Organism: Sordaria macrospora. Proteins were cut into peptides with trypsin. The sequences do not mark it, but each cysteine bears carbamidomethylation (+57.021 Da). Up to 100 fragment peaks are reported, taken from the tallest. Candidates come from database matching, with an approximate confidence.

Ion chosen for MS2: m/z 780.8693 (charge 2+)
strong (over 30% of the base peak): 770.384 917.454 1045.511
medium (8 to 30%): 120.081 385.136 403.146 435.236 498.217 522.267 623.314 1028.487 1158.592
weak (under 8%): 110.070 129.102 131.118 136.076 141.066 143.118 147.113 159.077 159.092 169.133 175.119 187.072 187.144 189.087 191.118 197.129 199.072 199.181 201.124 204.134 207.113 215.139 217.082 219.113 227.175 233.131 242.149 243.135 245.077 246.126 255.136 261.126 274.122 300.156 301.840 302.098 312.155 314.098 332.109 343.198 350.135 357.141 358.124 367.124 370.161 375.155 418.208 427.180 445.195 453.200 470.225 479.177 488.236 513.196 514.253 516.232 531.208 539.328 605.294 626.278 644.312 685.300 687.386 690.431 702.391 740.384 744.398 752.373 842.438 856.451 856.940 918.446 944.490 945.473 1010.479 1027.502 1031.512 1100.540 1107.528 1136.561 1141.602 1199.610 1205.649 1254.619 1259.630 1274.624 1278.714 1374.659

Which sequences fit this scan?
ADDTIQFFTSPYR - 99%

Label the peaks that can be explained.
175.119 y1, 435.236 y3, 522.267 y4, 623.314 y5, 770.384 y6, 917.454 y7, 1045.511 y8, 1158.592 y9, 1374.659 y11, 187.072 b2, 302.098 b3, 403.146 b4, 516.232 b5, 418.208 y3-NH3, 752.373 y6-H2O, 1027.502 y8-H2O, 1028.487 y8-NH3, 514.253 y8-H2O 2+, 385.136 b4-H2O, 498.217 b5-H2O, 626.278 b6-H2O, 159.077 a2, 488.236 a5, 187.144 internal-TI-CO, 189.087 internal-TS, 197.129 internal-TI-H2O, 199.072 internal-DT-H2O, 215.139 internal-TI, 217.082 internal-DT, 242.149 internal-IQ, 261.126 internal-PY, 314.098 internal-DDT-H2O, 332.109 internal-DDT, 343.198 internal-TIQ, 445.195 internal-DDTI, 120.081 immonium F, 136.076 immonium Y